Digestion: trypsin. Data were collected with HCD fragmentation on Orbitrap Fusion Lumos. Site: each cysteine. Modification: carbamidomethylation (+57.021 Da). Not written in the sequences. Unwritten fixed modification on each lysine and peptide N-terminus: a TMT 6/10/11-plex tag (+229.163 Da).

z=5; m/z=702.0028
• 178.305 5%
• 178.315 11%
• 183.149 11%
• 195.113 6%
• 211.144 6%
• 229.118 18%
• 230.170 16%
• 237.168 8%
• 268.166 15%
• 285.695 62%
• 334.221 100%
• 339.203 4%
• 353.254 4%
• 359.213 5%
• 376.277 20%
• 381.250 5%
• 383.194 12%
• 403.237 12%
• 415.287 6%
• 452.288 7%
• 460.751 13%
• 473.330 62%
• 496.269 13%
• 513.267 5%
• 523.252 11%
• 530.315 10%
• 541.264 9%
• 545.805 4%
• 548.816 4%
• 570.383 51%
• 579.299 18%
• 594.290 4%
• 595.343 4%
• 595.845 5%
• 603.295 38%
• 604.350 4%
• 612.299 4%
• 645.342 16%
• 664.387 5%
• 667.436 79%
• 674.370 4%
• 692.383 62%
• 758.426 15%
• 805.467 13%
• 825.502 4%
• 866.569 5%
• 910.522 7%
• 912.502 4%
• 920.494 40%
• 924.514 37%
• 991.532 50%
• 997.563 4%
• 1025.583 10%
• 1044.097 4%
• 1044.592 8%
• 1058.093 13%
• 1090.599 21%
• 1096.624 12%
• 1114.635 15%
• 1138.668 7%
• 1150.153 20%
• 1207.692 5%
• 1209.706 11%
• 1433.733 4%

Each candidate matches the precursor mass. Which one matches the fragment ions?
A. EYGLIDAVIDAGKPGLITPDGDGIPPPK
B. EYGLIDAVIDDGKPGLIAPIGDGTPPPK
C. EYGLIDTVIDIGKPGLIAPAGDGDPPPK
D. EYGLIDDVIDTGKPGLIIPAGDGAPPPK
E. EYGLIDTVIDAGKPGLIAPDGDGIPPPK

EYGLIDAVIDDGKPGLIAPIGDGTPPPK, listed as B. Ion matches (b and y): 14 for A, 23 for B, 13 for C, 13 for D and 14 for E.

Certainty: 99%
Peaks accounted for: 183.149 internal PI-CO | 195.113 internal PP | 211.144 internal PI | 229.118 internal ID | 230.170 intact tag | 237.168 y2(2+) | 268.166 internal PGL | 285.695 y3(2+) | 334.221 y4(2+) | 339.203 internal APIG | 359.213 b1 | 376.277 y1 | 381.250 internal PGLI | 383.194 internal PIGD | 415.287 internal GK | 452.288 internal PGLIA | 473.330 y2 | 530.315 internal DGK | 541.264 internal PIGDGT | 570.383 y3 | 579.299 b3 | 595.343 y10-H2O(2+) | 595.845 y10-H2O(2+) 13C | 604.350 y10(2+) | 645.342 internal DDGK | 664.387 a4 | 667.436 y4 | 674.370 b4-H2O | 692.383 b4 | 805.467 b5 | 825.502 y6 | 920.494 b6 | 924.514 b13(2+) | 991.532 b7 | 997.563 y8 | 1058.093 b16(2+) | 1090.599 b8 | 1114.635 b17(2+) | 1150.153 b18(2+) | 1207.692 y10 | 1433.733 b11